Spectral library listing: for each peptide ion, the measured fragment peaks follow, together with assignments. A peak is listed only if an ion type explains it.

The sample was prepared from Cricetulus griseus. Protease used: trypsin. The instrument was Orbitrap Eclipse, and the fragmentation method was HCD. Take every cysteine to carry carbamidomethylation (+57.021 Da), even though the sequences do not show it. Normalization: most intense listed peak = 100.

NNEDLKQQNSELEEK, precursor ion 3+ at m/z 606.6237
147.1129 83 y1
212.0669 66 b2-NH3
229.0929 52 b2
258.1447 49 y2-H2O
276.1557 44 y2
387.1887 34 y3-H2O
405.1992 38 y3
600.6223 32 prec-H2O+++
600.9446 67 prec-NH3+++
616.8103 90 y10++
673.3544 100 y11++
730.8644 97 y12++
734.3561 83 y6
786.3884 44 y13-H2O++
786.8808 47 y13-NH3++
795.3925 92 y13++
848.4011 90 y7
976.4609 70 y8
1104.5161 44 y9
Posterior probability: 0.99

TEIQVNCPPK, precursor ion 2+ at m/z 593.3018
129.1024 11 y1-H2O
147.1130 7 y1
203.1030 50 a2
231.0980 100 b2
242.1504 23 IQ internal
244.1660 9 y2
323.2085 4 y3-H2O
326.1718 4 b3-H2O
341.2191 60 y3
344.1823 14 b3
421.7140 5 y7++
472.2411 7 b4
478.2560 12 y8++
501.2498 14 y4
615.2930 40 y5
714.3615 70 y6
825.3939 24 y7-NH3
842.4200 65 y7
955.5040 53 y8
Posterior probability: 0.99

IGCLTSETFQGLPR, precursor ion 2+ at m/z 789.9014
133.0431 23 immonium C(cam)
175.1190 37 y1
272.1723 45 y2
303.1491 10 a3
331.1441 63 b3
442.2781 21 y4
570.3372 11 y5
717.4062 18 y6
780.8962 20 prec-H2O++
781.3911 25 prec-NH3++
818.4542 38 y7
947.4979 31 y8
1034.5291 82 y9
1135.5775 100 y10
1248.6619 32 y11
1465.7152 11 y13
Posterior probability: 0.99